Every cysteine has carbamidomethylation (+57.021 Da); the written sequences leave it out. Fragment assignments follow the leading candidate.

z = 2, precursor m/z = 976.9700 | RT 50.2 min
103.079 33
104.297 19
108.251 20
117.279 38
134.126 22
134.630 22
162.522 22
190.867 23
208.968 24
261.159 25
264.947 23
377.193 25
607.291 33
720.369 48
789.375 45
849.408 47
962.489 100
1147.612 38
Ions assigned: [(377.193, "y3+"), (607.291, "y5+"), (720.369, "y6+"), (849.408, "y7+"), (962.489, "y8+"), (1147.612, "y10+"), (789.375, "y14++"), (261.159, "b2+")]
Rank 1: LFDSNNDGKLELTEMAR
Estimated confidence: 99%
Not ruled out: none close
Explained intensity: 59%; Cleavages seen: 8 of 16

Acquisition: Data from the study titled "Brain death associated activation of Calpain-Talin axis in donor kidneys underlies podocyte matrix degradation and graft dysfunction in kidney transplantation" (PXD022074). The sample was taken from Homo sapiens. The proteins had been digested by trypsin. These spectra were measured on Q Exactive HF.